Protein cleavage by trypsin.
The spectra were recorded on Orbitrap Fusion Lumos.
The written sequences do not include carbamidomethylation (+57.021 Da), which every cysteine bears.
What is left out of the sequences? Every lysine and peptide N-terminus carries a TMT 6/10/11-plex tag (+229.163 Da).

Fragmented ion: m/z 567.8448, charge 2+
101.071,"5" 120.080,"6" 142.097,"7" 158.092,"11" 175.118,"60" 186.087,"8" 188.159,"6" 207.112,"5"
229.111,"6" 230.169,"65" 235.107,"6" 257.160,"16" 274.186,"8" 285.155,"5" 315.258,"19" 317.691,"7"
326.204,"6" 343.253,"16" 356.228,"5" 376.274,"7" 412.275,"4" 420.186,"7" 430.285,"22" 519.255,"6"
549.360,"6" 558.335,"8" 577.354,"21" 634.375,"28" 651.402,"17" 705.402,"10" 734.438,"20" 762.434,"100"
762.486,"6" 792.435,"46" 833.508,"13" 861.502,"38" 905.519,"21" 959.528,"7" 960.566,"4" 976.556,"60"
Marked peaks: 175.118 [y1], 274.186 [y2], 558.335 [y5], 705.402 [y6], 792.435 [y7], 343.253 [b1], 430.285 [b2], 577.354 [b3], 634.375 [b4], 762.434 [b5], 861.502 [b6], 960.566 [b7], 158.092 [y1-NH3], 257.160 [y2-NH3], 356.228 [y3-NH3], 412.275 [b2-H2O], 315.258 [a1], 549.360 [a3], 734.438 [a5], 833.508 [a6], 186.087 [int. GQ], 207.112 [int. SF-CO], 235.107 [int. SF], 285.155 [int. GQV], 420.186 [int. SFGQ], 101.071 [imm(Q)], 120.080 [imm(F)], 230.169 [cleaved tag]
Peptide matches:
- LSFGQVVR - high
Chemical formula: C49[13C]4H88N13[15N]O13; Theoretical neutral mass: 1133.6760 Da; Mass error: -0.8 ppm; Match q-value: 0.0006; Observed mass: 1133.675 Da; Residues the ladder does not order: none